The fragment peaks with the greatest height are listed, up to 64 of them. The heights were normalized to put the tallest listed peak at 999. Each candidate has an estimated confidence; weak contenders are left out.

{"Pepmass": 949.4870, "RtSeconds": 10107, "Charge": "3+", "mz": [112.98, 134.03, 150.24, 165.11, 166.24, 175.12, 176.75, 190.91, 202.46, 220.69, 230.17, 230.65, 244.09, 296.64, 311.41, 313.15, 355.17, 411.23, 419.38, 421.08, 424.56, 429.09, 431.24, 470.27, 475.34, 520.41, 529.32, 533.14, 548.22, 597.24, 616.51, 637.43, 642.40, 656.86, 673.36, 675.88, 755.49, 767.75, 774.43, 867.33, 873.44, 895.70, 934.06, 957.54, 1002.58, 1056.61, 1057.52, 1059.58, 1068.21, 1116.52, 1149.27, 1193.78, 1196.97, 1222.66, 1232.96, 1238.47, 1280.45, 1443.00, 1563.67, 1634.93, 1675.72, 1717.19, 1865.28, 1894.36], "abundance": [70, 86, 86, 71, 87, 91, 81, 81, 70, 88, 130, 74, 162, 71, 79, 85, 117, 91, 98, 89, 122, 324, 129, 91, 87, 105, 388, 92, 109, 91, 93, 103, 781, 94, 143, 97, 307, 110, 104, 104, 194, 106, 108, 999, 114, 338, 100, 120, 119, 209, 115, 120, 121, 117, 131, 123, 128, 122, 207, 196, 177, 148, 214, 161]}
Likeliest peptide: (+229.16)-AVELLSDVVQSC(+57.02)SLNEAEIEQQR
How sure: 90%
Modified residues: a TMT 6/10/11-plex tag on the N-terminus and carbamidomethylation on C12 | Molecular formula: C116[13C]4H201N32[15N]O44S | Calculated mass: 2845.4330 Da | Precursor error: +2.2 ppm | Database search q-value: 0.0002 | Protein match: Mitochondrial-processing peptidase subunit beta (A0A3Q2CQY4) | Organism: Cyprinodon variegatus
Fragment annotation:
175.12	y1
230.17	tag ion
431.24	y3
529.32	b3
642.40	b4
673.36	y5
755.49	b5
873.44	y7
957.54	b7
1056.61	b8
1116.52	y9

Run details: The sample was taken from Cyprinodon variegatus. Experimental condition: run type: fraction series; material: liver; sex: male; TMT mix: 5 ethinyl estradiol 100 ng/L pools and 5 solvent control (DMSO) pools; time: 7 days exposure. The peptides come from proteins digested with trypsin. Mass spectrometer: LTQ Orbitrap Elite.